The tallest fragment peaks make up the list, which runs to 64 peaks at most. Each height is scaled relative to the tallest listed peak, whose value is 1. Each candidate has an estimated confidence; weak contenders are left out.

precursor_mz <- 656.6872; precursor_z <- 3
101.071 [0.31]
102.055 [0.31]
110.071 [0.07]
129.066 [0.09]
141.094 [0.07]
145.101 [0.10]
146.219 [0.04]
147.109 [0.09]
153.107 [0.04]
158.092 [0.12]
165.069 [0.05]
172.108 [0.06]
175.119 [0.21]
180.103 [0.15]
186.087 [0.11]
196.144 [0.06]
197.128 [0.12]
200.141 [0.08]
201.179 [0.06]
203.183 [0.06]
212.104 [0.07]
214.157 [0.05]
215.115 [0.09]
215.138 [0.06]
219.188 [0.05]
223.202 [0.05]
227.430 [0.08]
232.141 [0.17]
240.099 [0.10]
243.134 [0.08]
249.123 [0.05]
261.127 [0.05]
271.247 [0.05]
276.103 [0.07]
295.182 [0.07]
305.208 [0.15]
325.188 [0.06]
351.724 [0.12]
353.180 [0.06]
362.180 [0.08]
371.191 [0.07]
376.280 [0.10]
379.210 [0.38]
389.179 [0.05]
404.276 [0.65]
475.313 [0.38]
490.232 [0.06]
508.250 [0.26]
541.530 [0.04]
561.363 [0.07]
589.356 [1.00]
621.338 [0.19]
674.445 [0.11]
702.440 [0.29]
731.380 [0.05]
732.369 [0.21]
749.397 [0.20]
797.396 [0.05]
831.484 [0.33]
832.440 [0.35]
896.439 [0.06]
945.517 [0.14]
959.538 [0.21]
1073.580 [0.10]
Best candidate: [iTRAQ8plex]-VANLEQLM[Oxidation]QLEFGR
Certainty: 0.99
Molecular formula: C79[13C]7H142N23[15N]O26S
Precursor error: -2.8 ppm
Backbone bonds with an ion: 13 of 13
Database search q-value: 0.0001
Observed mass: 1967.040 Da
Fragment annotation: b3 = 589.356, b1 = 404.276, b2 = 475.313, y3 = 379.210, b5 = 831.484, imm Q = 101.071, imm E = 102.055, b4 = 702.440, y4 = 508.250, y6-NH3 = 732.369, y1 = 175.119, b6 = 959.538, y6 = 749.397, y5 = 621.338, y2 = 232.141, y8-CH4SO = 945.517, y1-NH3 = 158.092, int(AN) = 186.087, a4 = 674.445, a1 = 376.280, y2-NH3 = 215.115, y3-NH3 = 362.180, int(LE) = 243.134, a3 = 561.363, int(M[Oxidation]Q) = 276.103, int(LEQ) = 371.191, y7 = 896.439, int(LEQ-H2O) = 353.180, y4-H2O = 490.232, int(LE-CO) = 215.138, int(LM[Oxidation]) = 261.127, y6-H2O = 731.380

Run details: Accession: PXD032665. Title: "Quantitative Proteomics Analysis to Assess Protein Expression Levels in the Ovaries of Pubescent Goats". organism=Capra hircus. Sample conditions: strain: Anhui white goat; material: ovary; itraq mix: prepubertal and pubertal ovaries. Peptides were generated by digestion with trypsin. Data acquired on Q Exactive HF.